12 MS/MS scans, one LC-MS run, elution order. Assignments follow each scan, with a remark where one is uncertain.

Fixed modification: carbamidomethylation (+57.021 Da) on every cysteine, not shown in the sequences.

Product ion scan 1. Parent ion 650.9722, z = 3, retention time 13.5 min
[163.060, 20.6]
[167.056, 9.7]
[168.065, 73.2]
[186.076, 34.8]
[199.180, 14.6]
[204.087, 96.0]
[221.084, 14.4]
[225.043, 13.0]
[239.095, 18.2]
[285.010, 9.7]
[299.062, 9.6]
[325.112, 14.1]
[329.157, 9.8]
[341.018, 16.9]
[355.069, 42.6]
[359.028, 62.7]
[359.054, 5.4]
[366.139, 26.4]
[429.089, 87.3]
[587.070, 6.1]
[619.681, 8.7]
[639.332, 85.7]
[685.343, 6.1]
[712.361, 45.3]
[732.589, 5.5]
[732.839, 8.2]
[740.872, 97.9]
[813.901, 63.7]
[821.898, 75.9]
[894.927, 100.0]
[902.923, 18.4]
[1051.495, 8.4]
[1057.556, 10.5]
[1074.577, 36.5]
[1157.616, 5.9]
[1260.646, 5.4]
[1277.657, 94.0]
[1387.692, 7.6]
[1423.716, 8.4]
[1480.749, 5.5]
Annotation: -
Likeliest peptide: no peptide assigned

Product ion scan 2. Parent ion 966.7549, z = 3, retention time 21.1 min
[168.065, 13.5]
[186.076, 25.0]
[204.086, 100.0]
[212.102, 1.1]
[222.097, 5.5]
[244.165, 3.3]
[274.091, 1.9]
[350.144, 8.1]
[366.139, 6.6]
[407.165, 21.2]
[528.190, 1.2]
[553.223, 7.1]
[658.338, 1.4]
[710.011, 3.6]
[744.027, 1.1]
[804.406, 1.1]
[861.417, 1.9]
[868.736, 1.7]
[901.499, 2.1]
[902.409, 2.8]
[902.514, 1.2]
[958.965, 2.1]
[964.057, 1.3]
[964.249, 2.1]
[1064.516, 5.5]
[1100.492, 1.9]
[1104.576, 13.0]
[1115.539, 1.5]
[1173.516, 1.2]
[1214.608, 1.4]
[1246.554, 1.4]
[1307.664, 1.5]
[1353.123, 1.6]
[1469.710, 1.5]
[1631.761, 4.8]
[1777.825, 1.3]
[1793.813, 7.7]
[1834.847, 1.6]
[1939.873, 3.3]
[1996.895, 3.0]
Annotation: -
Likeliest peptide: unidentified

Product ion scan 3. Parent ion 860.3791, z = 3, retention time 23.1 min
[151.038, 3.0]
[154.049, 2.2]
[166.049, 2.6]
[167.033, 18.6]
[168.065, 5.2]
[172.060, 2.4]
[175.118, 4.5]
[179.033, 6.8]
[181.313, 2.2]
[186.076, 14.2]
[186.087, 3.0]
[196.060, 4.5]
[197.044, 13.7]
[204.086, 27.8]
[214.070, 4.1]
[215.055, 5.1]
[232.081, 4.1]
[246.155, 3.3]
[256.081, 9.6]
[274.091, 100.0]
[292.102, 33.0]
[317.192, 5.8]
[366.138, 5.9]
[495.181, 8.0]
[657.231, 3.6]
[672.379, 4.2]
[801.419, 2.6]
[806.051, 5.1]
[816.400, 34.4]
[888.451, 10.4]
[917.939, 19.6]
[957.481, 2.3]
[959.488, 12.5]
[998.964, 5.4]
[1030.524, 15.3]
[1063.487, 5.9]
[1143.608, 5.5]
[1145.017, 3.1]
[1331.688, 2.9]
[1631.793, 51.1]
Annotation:
168.065 → HexNAc-2H2O oxonium
175.118 → y1
186.076 → HexNAc-H2O oxonium
186.087 → b2
204.086 → HexNAc oxonium
246.155 → y2
274.091 → NeuAc-H2O oxonium
292.102 → NeuAc oxonium
317.192 → y3
366.138 → HexHexNAc oxonium
657.231 → HexHexNAcNeuAc oxonium
672.379 → y6
801.419 → y7
816.400 → Y0++
888.451 → y8
917.939 → Y1++
959.488 → y9
1030.524 → y10
1143.608 → y11
1331.688 → y13
1631.793 → Y0
Likeliest peptide: GQDSTIAASEQQVAAR + O-linked sugar of composition HexNAc1Hex1NeuAc2 (+947.323 Da) (site open) (confidence 0.90)

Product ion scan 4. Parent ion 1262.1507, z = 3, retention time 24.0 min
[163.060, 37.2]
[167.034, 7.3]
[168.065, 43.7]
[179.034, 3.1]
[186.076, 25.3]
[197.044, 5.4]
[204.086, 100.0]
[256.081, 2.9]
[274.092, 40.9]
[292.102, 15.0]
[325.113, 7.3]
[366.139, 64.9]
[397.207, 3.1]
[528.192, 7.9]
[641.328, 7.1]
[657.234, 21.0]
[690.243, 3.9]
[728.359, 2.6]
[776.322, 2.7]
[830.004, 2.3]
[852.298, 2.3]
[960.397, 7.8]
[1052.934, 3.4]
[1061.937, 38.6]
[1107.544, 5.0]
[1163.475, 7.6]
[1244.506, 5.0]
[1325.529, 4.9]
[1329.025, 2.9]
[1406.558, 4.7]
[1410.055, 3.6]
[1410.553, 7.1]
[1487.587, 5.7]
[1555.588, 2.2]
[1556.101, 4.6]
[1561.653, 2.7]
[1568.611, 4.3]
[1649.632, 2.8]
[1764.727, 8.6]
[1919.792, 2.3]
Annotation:
168.065 → HexNAc-2H2O oxonium
186.076 → HexNAc-H2O oxonium
204.086 → HexNAc oxonium
366.139 → HexHexNAc oxonium
397.207 → y3
528.192 → Hex2HexNAc oxonium
641.328 → y5
728.359 → y6
830.004 → Y3+++
960.397 → Y0++
1061.937 → Y1++
1163.475 → Y2++
1244.506 → Y3++
1325.529 → Y4++
1406.558 → Y5++
1919.792 → Y0
Likeliest peptide: NPCTSEQNCTSPFSYK with an N-glycan of about 1865 Da, composition not settled (confidence 0.90)

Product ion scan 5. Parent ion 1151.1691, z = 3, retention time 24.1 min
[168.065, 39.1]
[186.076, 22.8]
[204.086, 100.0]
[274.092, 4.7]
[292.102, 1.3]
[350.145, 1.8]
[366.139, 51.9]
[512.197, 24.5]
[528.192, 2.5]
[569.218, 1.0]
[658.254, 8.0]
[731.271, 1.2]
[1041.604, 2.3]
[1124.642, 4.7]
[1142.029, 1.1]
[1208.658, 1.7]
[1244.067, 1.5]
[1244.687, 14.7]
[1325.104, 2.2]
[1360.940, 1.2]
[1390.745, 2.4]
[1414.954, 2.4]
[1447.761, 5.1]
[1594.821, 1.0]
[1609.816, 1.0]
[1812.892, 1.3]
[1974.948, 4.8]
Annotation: -
Likeliest peptide: no peptide assigned

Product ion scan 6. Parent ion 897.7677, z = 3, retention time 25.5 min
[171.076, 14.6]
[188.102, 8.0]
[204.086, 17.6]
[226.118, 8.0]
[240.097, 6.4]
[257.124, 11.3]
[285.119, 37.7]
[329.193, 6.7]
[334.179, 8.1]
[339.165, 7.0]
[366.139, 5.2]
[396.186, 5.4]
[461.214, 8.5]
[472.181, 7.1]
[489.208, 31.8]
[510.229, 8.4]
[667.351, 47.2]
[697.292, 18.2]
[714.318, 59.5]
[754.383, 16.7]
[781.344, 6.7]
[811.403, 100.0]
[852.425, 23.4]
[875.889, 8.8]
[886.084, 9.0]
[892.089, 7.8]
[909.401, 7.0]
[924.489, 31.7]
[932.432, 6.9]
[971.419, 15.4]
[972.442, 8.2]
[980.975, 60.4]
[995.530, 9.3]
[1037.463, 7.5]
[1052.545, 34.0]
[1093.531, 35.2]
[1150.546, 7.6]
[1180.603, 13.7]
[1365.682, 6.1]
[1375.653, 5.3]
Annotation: -
Likeliest peptide: no reliable match

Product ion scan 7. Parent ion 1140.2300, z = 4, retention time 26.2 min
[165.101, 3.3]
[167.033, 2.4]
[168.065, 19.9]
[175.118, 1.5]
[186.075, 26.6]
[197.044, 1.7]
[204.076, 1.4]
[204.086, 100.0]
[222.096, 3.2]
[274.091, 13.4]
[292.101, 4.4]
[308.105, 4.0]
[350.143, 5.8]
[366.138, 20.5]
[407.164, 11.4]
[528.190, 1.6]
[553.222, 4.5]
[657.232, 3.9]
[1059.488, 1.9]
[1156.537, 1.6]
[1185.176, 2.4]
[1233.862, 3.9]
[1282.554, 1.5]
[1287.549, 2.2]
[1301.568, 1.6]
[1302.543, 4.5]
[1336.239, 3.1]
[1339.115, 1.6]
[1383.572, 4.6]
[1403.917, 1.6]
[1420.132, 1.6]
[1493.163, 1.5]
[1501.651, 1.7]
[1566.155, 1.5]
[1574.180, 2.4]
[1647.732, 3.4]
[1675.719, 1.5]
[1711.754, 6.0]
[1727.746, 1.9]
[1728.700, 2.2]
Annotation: -
Likeliest peptide: unknown

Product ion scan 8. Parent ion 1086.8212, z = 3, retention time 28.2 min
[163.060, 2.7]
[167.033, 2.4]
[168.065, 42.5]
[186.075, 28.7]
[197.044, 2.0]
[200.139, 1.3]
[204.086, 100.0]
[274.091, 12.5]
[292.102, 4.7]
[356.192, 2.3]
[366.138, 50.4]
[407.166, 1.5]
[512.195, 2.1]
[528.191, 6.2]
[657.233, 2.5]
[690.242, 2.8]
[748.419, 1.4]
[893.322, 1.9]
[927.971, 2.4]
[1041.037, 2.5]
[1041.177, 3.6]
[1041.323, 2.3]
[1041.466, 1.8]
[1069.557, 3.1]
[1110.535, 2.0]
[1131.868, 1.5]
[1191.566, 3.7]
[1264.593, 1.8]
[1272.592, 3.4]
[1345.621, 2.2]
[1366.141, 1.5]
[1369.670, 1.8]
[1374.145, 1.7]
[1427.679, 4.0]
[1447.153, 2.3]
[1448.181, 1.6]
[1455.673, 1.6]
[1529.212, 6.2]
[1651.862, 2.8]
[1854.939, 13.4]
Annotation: -
Likeliest peptide: unknown

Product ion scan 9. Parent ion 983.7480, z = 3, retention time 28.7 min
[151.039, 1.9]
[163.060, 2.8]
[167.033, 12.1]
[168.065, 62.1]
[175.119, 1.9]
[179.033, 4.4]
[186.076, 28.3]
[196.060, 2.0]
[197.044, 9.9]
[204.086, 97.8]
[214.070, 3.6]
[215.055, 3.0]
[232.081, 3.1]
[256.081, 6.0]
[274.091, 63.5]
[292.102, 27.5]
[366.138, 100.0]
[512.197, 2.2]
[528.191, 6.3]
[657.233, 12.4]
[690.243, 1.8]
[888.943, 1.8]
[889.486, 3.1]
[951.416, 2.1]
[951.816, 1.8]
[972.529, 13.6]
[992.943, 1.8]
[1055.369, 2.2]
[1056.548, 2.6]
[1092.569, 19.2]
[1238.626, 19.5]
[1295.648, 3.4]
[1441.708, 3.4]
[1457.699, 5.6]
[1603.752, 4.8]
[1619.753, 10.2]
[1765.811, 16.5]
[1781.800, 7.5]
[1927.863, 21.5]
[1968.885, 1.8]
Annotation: -
Likeliest peptide: no reliable match

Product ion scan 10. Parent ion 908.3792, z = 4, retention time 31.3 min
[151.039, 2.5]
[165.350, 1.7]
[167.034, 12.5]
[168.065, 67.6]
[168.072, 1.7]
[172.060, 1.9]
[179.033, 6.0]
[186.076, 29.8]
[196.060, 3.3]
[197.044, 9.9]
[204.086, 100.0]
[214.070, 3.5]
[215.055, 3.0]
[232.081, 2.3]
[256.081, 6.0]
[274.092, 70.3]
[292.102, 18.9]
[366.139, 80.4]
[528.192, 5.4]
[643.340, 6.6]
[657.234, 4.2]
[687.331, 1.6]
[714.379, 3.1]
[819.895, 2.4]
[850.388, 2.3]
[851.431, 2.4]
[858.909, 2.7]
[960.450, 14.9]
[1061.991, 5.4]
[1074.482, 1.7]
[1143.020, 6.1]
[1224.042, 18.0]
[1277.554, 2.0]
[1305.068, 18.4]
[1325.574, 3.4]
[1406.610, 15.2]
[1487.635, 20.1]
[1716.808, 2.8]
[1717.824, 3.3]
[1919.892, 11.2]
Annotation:
168.065 → HexNAc-2H2O oxonium
186.076 → HexNAc-H2O oxonium
204.086 → HexNAc oxonium
274.092 → NeuAc-H2O oxonium
292.102 → NeuAc oxonium
366.139 → HexHexNAc oxonium
528.192 → Hex2HexNAc oxonium
643.340 → y6
657.234 → HexHexNAcNeuAc oxonium
714.379 → y7
851.431 → y8
858.909 → Y0++
960.450 → Y1++
1061.991 → Y2++
1074.482 → b9
1143.020 → Y3++
1224.042 → Y4++
1305.068 → Y5++
1325.574 → b12-NH3
1716.808 → Y0
1717.824 → Y0 isotope
1919.892 → Y1
Likeliest peptide: SFMVN[Glycan:HexNAc4Hex5NeuAc1]WTHAPGNVEK (confidence 0.90)
Intensity explained: 83%

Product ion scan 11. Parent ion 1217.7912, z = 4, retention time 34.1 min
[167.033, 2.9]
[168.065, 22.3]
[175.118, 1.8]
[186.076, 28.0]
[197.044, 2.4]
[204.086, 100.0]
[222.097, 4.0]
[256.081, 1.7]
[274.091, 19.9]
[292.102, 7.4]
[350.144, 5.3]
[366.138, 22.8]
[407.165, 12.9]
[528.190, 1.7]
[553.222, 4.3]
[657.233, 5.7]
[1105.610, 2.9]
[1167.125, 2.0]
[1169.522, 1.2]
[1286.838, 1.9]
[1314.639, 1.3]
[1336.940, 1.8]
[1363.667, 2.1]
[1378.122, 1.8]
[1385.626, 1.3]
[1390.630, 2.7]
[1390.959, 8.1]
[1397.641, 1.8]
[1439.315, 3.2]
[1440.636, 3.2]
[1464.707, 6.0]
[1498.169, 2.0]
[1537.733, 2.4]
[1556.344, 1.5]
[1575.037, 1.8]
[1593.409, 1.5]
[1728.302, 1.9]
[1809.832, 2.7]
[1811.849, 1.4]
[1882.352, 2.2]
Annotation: -
Likeliest peptide: no reliable match

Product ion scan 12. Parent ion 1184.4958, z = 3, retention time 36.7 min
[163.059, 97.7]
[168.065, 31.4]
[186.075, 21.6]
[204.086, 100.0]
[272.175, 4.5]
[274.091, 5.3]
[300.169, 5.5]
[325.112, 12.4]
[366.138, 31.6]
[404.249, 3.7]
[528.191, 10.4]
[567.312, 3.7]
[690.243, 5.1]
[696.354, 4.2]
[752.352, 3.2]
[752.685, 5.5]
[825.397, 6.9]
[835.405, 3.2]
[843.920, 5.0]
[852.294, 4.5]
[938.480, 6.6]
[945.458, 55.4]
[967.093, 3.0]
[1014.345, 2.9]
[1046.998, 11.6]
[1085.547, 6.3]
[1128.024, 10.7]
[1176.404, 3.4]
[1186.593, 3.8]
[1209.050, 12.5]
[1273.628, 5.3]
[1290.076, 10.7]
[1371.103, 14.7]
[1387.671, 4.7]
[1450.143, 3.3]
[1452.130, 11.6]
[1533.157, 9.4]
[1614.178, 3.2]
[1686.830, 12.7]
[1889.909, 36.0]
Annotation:
168.065 → HexNAc-2H2O oxonium
186.075 → HexNAc-H2O oxonium
204.086 → HexNAc oxonium
272.175 → a2
300.169 → b2
366.138 → HexHexNAc oxonium
404.249 → y4
528.191 → Hex2HexNAc oxonium
567.312 → y5
696.354 → y6
752.352 → Y3+++
752.685 → Y3+++ isotope
825.397 → y7
843.920 → Y0++
938.480 → y8
945.458 → Y1++
1046.998 → Y2++
1085.547 → y9
1128.024 → Y3++
1186.593 → y10
1209.050 → Y4++
1273.628 → y11
1290.076 → Y5++
1387.671 → y12
1686.830 → Y0
1889.909 → Y1
Likeliest peptide: LWNSTFLEEYSAVK, glycosylated (about 1865 Da of glycan, composition uncertain) (confidence 0.90)

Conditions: Protein digestion was performed with trypsin. The peptide ions were fragmented by HCD.